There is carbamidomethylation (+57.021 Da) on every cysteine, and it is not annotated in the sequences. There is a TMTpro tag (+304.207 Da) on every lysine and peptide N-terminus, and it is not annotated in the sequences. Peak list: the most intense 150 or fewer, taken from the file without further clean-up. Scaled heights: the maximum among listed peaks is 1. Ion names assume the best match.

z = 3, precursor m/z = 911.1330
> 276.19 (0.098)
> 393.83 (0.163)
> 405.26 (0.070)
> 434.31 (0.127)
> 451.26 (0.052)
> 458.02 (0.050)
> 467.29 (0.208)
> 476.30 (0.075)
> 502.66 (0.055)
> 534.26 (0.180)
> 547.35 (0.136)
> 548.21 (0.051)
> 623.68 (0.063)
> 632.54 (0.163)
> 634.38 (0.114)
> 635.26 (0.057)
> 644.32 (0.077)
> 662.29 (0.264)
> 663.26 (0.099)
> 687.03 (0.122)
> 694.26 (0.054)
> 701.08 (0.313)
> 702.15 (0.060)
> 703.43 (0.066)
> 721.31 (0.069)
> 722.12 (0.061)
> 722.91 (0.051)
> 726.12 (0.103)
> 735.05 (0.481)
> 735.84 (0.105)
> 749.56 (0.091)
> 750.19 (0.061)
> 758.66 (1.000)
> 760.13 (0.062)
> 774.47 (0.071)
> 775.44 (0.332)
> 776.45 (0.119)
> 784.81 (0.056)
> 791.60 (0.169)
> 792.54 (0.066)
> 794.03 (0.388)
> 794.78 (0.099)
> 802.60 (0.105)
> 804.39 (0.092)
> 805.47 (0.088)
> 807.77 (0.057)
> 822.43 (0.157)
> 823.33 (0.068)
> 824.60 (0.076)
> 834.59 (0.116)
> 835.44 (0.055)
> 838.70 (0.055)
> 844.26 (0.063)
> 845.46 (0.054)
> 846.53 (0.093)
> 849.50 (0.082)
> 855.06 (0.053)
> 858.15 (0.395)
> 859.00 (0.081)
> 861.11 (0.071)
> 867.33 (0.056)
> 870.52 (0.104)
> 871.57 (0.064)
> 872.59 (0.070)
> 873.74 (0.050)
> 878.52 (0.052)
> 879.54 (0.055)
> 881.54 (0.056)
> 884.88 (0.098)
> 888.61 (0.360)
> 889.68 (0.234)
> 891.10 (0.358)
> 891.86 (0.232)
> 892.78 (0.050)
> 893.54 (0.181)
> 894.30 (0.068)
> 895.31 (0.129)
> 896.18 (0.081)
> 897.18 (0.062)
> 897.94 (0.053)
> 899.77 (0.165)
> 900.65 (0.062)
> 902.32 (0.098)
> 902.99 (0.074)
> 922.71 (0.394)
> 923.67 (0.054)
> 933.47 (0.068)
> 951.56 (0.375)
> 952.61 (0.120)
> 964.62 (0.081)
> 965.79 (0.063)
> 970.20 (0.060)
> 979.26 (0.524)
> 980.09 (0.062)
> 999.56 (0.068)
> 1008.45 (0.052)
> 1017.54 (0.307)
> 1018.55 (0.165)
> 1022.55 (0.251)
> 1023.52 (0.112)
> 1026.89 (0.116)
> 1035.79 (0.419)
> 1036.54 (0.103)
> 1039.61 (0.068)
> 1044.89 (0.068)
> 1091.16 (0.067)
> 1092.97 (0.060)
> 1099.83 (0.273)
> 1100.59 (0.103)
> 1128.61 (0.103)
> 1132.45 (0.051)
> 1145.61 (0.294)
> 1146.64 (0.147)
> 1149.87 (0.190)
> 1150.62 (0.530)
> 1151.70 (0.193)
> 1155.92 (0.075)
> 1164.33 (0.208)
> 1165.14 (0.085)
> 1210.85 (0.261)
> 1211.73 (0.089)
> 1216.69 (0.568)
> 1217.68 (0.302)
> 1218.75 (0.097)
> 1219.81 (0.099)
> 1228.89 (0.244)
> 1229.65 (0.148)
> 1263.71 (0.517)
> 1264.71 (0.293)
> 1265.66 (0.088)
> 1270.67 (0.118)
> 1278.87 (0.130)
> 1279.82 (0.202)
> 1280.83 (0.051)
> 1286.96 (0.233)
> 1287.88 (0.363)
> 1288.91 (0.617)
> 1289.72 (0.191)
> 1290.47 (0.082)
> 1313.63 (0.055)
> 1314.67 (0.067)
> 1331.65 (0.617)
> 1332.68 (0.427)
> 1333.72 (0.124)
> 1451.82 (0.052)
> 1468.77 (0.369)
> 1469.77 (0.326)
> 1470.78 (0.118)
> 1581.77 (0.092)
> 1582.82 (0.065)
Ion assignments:
276.19	y2
405.26	y3
434.31	b1
534.26	y4
547.35	b2
548.21	b2+i
634.38	b3
635.26	b3+i
644.32	y5-18
662.29	y5
663.26	y5+i
701.08	b10(2+)
703.43	b4-18
735.05	y12(2+)
749.56	b11-18(2+)
758.66	b11(2+)
775.44	y6
776.45	y6+i
791.60	y13(2+)
794.03	b12(2+)
822.43	b5
823.33	b5+i
858.15	b13(2+)
870.52	y7-18
888.61	y7
889.68	y7+i
891.10	y15(2+)
922.71	b14(2+)
933.47	b6-18
951.56	b6
952.61	b6+i
979.26	b15(2+)
999.56	y8-18
1017.54	y8
1018.55	y8+i
1022.55	b7
1023.52	b7+i
1035.79	b16(2+)
1092.97	y19(2+)
1099.83	b17(2+)
1128.61	y9-17
1145.61	y9
1146.64	y9+i
1149.87	y20(2+)
1150.62	b8
1151.70	b8+i
1164.33	b18(2+)
1216.69	y10
1217.68	y10+i
1219.81	b19-18(2+)
1228.89	b19(2+)
1263.71	b9
1264.71	b9+i
1313.63	y11-18
1314.67	y11-17
1331.65	y11
1332.68	y11+i
1468.77	y12
1469.77	y12+i
1581.77	y13
1582.82	y13+i
Suggested sequence: ELSSTEAQLHDAQELLQEETR (99%)
Calculated monoisotopic mass: 2730.3633 Da | Precursor error: +5.1 ppm | Intensity explained: 63% | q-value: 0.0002 | Protein match: Myosin-14 (MYH14, Q7Z406)

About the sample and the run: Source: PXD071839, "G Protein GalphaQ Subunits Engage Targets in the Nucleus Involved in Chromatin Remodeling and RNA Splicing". Organism(s): Homo sapiens. Experimental condition: strain: HEK293A; material: cells; extract: streptavidin pulldown of biotinylated proteins; multiplexed conditions: Galphaq(Q209L)-TurboID, Galphaq(wild type)-TurboID, TurboID-CaaX control. For digestion, trypsin was used. Tandem mass spectra were obtained on Orbitrap Fusion by means of CID fragmentation. Fragments were measured at unit resolution, so match them within 0.5 m/z.